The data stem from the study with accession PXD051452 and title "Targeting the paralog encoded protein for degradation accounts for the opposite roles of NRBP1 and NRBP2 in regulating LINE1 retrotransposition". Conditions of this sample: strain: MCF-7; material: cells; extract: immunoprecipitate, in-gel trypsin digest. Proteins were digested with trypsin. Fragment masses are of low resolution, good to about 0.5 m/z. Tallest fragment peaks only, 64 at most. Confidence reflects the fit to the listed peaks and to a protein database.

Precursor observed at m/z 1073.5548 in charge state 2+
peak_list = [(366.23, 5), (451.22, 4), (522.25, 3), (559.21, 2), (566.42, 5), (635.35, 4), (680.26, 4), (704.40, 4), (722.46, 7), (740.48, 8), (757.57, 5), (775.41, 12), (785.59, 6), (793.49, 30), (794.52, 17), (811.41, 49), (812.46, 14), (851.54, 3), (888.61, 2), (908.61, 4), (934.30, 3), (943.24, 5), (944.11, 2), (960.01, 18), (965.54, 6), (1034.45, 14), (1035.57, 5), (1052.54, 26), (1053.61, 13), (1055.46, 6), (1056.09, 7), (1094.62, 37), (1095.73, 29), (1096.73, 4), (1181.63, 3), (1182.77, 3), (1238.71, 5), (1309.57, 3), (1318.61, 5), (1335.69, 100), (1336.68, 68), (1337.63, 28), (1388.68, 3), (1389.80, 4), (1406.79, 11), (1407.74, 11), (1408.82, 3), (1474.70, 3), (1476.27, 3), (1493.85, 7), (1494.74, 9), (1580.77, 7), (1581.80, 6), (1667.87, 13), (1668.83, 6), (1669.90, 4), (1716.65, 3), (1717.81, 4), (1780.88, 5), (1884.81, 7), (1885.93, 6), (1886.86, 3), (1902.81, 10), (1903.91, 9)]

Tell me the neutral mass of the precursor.
Multiplying (m/z − 1.00728) by 2 gives a neutral mass of 2145.095 Da.

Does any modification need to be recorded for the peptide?
The answer is no.

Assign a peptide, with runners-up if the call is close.
IDHLSSSAPGSPPDLLESVPK
Probability correct: 0.99

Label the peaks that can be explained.
366.23 = b3 | 451.22 = a4 | 559.21 = y5 | 566.42 = b5 | 635.35 = b6-H2O | 722.46 = b7-H2O | 740.48 = b7 | 785.59 = y7 | 793.49 = b8-H2O | 794.52 = b8-H2O M+1 | 811.41 = b8 | 812.46 = b8 M+1 | 908.61 = b9 | 965.54 = b10 | 1034.45 = b11-H2O | 1035.57 = b11-H2O M+1 | 1052.54 = b11 | 1053.61 = b11 M+1 | 1094.62 = y10 | 1095.73 = y10 M+1 | 1181.63 = y11 | 1238.71 = y12 | 1318.61 = y13-NH3 | 1335.69 = y13 | 1336.68 = y13 M+1 | 1388.68 = y14-H2O | 1389.80 = y14-NH3 | 1406.79 = y14 | 1407.74 = y14 M+1 | 1474.70 = b15 | 1493.85 = y15 | 1580.77 = y16 | 1581.80 = y16 M+1 | 1667.87 = y17 | 1668.83 = y17 M+1 | 1780.88 = y18 | 1902.81 = b19 | 1903.91 = b19 M+1

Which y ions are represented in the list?
y5, y7, y10, y11, y12, y13, y14, y15, y16, y17 and y18.

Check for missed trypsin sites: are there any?
No.